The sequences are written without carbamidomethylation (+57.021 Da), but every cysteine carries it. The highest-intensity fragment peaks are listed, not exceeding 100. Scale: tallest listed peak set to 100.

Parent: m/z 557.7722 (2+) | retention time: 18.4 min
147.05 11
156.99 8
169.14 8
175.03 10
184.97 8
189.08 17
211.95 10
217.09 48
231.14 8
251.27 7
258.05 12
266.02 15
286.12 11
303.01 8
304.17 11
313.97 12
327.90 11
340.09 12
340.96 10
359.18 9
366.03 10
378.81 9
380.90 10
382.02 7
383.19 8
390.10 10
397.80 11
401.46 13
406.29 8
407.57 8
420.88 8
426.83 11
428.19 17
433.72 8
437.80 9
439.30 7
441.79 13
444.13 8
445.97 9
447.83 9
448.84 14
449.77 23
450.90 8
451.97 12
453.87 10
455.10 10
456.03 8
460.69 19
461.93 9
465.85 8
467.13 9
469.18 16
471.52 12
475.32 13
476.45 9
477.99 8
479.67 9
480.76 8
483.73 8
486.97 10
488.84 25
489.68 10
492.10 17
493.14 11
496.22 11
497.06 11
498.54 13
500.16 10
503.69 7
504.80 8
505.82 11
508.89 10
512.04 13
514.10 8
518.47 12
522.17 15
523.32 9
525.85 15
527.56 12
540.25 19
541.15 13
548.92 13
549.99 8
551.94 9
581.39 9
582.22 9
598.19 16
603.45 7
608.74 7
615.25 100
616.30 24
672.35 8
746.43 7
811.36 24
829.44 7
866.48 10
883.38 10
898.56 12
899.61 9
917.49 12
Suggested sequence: SESPVPQNEK [99%]
Modifications: none; Formula: C46H75N13O19; Error: -0.3 ppm; Backbone bonds with an ion: 5 of 9; Neutral mass: 1113.530 Da; Residues whose order the peaks leave open: S1-E2, P4-V5, P6-Q7, N8-E9
Matched peaks:
- 147.05: y1
- 390.10: y3
- 615.25: y5
- 811.36: y7
- 898.56: y8
- 217.09: b2
- 304.17: b3
- 286.12: b3-H2O
- 383.19: b4-H2O
- 189.08: a2
- 548.92: precursor-H2O²⁺
- 616.30: y5+i

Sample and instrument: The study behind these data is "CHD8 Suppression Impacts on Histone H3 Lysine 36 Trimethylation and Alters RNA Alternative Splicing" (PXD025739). The sample was prepared from Homo sapiens. Sample conditions: strain: iPSC-derived neural progenitor line GM8330-8; material: nuclear fraction; treatment: CHD8 immunoprecipitation (antibody NB100-60417, N-terminal); extract: co-immunoprecipitate, in-gel trypsin digest. The digest was prepared with trypsin. Fragment spectra were generated by HCD and measured on Orbitrap Fusion. Fragment m/z values are accurate only to about 0.5.